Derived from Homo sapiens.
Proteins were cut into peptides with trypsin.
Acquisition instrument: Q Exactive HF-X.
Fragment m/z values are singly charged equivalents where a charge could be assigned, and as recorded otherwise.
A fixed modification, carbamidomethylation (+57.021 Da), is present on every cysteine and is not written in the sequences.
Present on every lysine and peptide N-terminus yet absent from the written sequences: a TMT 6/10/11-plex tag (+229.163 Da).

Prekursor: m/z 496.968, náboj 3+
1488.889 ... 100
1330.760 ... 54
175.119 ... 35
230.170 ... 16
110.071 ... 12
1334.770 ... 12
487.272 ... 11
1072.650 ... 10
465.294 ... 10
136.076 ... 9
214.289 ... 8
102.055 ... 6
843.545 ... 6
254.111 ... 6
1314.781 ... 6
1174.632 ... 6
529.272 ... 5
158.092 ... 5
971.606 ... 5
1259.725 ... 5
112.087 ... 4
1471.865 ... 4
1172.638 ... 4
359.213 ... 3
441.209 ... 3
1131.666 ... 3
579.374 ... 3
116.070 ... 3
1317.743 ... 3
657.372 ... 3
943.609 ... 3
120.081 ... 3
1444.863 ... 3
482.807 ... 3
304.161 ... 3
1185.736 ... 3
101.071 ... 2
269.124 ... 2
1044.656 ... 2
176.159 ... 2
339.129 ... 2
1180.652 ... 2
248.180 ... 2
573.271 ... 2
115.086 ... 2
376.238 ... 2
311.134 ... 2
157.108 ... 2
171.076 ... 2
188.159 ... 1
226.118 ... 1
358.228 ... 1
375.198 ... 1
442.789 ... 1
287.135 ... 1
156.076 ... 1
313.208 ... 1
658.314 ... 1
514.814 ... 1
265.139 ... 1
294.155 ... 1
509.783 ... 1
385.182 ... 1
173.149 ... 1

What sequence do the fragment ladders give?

Taking the precursor at m/z 496.968 with its charge of 3+, we get a neutral mass of 1487.882 Da.

From a start of water plus a proton (19.018), the y ions read from the C-terminal end:
y1 175.119: +156.101 = R
y2 304.161: +129.042 = E
y 1131.666: +827.505 = a stretch that the mass alone does not identify
Interval from the last y ion to the full peptide (MH+): 357.22 = Q with the terminal +229.16

b ladder from the N-terminus, baseline proton = 1.007:
b1 358.228: +357.221 = Q with the terminal +229.16
b3 843.545: +485.317 = possibly K(+229.16) + Q (order not shown)
b4 971.606: +128.061 = Q
b5 1072.650: +101.044 = T
b6 1185.736: +113.086 = L/I
b7 1314.781: +129.045 = E
Final b -> MH+ less water: 156.10 = R

Reading, N- to C-terminus: Q<485.317>QTLER (unresolved stretches are given as masses). L is written for L/I.

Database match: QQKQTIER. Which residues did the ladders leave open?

QK[+229.1629] weighs 485.316, for the gap of 485.317.
The peptide's calculated mass is 1487.883 Da.

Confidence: 0.99
Interpreted peaks: 175.119 (y1), 304.161 (y2), 1131.666 (y7), 358.228 (b1), 843.545 (b3), 971.606 (b4), 1072.650 (b5), 1185.736 (b6), 1314.781 (b7), 157.108 (y1-18), 158.092 (y1-17), 287.135 (y2-17), 943.609 (a4), 1044.656 (a5), 1488.889 (parent), 101.071 (immonium Q), 102.055 (immonium E), 112.087 (immonium R-17), 230.170 (cleaved tag)